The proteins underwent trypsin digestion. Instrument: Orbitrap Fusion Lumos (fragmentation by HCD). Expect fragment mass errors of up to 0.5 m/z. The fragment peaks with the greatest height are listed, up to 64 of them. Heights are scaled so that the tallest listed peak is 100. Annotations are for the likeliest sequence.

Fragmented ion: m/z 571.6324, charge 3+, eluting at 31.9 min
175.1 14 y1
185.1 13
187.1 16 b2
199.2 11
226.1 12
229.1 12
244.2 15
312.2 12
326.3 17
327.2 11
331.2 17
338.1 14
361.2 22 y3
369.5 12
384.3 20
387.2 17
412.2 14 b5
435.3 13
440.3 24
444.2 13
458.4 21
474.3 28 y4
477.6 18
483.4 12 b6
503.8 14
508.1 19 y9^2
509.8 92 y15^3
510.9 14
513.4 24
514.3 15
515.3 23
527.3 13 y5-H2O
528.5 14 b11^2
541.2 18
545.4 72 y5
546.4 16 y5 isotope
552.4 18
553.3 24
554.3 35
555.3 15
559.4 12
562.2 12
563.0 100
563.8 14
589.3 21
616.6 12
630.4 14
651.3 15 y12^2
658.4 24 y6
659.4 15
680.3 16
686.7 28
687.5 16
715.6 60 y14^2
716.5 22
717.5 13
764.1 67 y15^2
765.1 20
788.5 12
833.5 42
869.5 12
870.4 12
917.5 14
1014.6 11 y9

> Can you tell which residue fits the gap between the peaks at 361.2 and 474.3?
A gap of 113.1 fits leucine or isoleucine (L/I), residue mass 113.1.

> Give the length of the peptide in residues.
Residues: 17.

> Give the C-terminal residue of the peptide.
Arginine, R.

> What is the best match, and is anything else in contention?
* ADPGAATDKDLIALGER: 0.99

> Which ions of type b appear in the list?
b2, b5, b6 and b11.

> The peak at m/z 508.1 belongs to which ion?
m/z 508.1, ion y9^2, the last 9 residues (KDLIALGER), charge 2+.

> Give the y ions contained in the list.
y1, y3, y4, y5, y6, y9, y12, y14 and y15.